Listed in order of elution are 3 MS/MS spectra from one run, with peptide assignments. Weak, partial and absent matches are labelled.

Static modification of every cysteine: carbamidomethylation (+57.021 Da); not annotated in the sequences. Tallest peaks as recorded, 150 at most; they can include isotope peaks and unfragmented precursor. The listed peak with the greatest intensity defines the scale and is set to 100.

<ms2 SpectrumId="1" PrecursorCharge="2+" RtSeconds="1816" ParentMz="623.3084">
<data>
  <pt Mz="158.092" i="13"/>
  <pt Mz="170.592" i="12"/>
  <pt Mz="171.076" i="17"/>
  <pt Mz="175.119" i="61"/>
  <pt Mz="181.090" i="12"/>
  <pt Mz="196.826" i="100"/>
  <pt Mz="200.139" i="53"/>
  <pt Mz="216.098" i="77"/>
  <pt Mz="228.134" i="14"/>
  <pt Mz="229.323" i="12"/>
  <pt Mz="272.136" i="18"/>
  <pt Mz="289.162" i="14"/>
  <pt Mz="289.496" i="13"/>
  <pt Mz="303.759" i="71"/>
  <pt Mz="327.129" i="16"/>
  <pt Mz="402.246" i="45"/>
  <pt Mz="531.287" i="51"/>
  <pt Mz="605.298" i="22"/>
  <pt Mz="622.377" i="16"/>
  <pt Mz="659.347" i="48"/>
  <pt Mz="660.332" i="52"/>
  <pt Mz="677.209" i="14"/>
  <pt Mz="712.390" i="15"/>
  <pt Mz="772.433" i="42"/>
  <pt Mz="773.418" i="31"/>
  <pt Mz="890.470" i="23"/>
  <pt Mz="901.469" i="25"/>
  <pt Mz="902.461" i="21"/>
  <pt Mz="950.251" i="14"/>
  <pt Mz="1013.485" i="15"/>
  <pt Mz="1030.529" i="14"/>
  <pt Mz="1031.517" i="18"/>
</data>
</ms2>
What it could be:
1. TNQELQDELR (confidence 95%)
Matched peaks:
175.119,y1
660.332,y5
773.418,y6
902.461,y7
216.098,b2
158.092,y1-NH3
1013.485,y8-NH3
327.129,b3-NH3

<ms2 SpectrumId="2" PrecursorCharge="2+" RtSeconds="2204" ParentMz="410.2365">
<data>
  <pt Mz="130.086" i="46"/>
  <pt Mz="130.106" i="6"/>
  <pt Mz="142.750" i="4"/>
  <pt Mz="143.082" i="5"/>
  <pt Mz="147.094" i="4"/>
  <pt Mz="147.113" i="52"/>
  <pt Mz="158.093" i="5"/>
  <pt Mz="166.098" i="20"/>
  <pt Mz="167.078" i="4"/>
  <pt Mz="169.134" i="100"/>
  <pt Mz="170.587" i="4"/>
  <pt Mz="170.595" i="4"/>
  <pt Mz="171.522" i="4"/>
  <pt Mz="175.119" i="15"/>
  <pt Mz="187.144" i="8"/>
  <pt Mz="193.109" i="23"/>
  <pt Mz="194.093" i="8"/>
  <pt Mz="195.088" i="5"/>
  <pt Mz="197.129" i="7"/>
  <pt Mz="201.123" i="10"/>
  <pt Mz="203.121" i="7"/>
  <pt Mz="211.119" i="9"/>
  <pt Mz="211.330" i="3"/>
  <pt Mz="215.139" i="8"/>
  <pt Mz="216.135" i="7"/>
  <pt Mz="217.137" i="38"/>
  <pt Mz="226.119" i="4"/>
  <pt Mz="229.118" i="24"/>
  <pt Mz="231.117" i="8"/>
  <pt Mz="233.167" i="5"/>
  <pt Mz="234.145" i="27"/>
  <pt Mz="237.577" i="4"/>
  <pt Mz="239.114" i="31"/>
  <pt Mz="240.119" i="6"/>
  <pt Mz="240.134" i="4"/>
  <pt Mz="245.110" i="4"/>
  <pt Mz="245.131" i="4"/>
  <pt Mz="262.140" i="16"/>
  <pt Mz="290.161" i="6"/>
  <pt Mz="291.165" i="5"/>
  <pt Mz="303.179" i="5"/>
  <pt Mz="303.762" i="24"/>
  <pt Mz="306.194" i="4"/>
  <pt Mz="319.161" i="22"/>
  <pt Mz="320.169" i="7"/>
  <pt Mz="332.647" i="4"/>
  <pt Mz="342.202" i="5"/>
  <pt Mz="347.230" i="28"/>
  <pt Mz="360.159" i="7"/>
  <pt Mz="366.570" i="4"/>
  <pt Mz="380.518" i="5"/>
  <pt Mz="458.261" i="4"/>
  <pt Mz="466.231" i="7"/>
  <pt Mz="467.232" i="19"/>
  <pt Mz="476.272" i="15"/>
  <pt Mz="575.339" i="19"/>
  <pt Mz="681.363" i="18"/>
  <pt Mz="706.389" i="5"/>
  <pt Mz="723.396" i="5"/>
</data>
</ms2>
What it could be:
1. LMVELSK (confidence 85%)
2. MLVELSK (confidence 10%)
Matched peaks (top candidate):
147.113,y1
234.145,y2
347.230,y3
476.272,y4
575.339,y5
245.131,b2
130.086,y1-NH3
216.135,y2-H2O
458.261,y4-H2O
217.137,a2
342.202,int. VEL
360.159,int. MVE

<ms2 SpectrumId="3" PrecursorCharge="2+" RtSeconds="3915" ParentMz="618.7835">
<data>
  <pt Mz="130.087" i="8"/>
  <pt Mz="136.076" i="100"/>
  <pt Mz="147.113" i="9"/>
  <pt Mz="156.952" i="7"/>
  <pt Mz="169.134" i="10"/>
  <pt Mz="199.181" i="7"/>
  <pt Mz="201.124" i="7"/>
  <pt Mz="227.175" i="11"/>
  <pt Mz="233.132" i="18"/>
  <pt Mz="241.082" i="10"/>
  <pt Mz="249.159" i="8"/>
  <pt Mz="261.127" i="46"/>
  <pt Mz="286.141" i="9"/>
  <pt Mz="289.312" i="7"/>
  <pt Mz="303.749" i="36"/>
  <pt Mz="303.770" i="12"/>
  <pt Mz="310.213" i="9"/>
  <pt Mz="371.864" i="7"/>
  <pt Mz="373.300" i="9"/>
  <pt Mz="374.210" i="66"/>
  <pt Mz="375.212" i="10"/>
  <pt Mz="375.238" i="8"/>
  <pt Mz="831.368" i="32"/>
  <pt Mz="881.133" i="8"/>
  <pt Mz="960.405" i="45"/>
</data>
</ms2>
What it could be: no reliable match

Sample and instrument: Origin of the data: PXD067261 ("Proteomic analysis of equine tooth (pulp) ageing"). Organism(s): Equus caballus. Experimental condition: material: dental pulp of cheek tooth; extract: guanidine hydrochloride extract. The sample was digested using trypsin. Acquired on Q Exactive HF.